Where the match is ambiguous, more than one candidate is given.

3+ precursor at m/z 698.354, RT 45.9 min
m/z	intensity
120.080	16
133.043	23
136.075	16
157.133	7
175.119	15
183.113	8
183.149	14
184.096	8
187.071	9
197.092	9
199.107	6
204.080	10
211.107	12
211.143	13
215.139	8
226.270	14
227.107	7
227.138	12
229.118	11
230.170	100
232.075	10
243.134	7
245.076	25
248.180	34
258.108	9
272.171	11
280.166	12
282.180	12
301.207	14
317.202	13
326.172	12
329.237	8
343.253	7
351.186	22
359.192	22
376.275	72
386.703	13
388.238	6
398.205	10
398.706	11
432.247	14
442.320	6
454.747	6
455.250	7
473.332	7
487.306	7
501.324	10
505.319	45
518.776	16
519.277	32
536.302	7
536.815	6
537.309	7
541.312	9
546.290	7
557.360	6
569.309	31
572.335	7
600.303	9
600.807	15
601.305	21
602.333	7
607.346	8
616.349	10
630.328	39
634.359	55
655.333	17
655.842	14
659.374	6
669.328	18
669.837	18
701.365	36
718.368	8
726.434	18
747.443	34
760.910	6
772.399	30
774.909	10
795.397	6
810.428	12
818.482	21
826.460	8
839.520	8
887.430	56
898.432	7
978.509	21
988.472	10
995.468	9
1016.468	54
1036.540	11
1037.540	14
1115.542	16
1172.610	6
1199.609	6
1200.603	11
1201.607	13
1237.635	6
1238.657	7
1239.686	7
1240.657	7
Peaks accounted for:
376.275  y1 +K(+229.16)
505.319  y2 +E
634.359  y3 +E
747.443  y4 +L
818.482  y5 +A
978.509  y6 +C(+57.02)
317.202  b1 +(+229.16)-S
630.328  b4 +PSE
701.365  b5 +A
772.399  b6 +A
887.430  b7 +D
1016.468  b8 +E
1115.542  b9 +V
487.306  y2-H2O
616.349  y3-H2O
602.333  a4
988.472  a8
258.108  internal-AAD
133.043  imm C(cam)
230.170  tag ion
Leading candidate: (+229.16)-SPSEAADEVC(+57.02)ALEEK(+229.16)
ID confidence: 99%
PTMs: a TMT 6/10/11-plex tag on the N-terminus, carbamidomethylation on C10 and a TMT 6/10/11-plex tag on K15
Calculated mass: 2092.0400 Da
Backbone bonds with an ion: 12 of 14
Organism: Homo sapiens
Precursor neutral mass: 2092.040 Da

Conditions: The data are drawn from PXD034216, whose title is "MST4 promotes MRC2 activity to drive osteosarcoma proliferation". The sample originates from Homo sapiens. Sample details: strain: SaOS-2; material: osteosarcoma cells; tmt mix: MST4 overexpression and empty vector control, three replicates each. Enzyme used for proteolysis: trypsin. The fragmentation method was HCD, and the measurements were made on Orbitrap Fusion.